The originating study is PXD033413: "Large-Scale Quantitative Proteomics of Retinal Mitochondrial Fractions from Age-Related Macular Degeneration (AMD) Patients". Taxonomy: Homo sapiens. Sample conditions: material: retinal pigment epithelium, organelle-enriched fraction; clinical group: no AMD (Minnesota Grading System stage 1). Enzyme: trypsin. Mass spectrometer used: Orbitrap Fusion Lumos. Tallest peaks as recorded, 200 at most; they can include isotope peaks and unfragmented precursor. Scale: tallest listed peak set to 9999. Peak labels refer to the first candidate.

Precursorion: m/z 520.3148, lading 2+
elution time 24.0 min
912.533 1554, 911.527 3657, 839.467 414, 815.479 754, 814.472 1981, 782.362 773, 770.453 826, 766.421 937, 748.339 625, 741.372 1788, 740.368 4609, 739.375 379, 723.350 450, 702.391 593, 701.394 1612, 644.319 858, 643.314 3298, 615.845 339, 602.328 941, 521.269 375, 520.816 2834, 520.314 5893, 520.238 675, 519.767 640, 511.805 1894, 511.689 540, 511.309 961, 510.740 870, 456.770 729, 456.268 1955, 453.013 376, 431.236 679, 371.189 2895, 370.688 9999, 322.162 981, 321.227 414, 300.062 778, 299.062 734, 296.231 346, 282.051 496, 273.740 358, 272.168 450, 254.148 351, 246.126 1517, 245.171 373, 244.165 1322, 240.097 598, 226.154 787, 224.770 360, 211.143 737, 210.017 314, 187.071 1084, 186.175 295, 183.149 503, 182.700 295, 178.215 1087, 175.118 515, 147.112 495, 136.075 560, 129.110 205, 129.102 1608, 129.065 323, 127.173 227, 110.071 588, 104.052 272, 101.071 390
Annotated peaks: 175.118 y1 +R, 272.168 y2 +P, 602.328 y5 +QTT, 701.394 y6 +V, 814.472 y7 +L, 911.527 y8 +P, 456.268 y8(2+), 226.154 b2 +KP, 321.227 b3-H2O, 211.143 b4-NH3(2+), 511.309 precursor-H2O(2+), 511.805 precursor-NH3(2+), 520.314 precursor(2+), 101.071 imm. Q, 456.770 y8(2+) isotope, 520.816 precursor(2+) isotope, 702.391 y6 isotope, 815.479 y7 isotope, 912.533 y8 isotope
Assignment: KPLVQTTPR, probability 99%
Formula: C46H82N14O13; Calculated monoisotopic mass: 1038.6186 Da; Explained intensity: 37%; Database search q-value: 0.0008; Organism: Homo sapiens; Precursor neutral mass: 1038.615 Da; Order not shown by the fragments: Q5-T7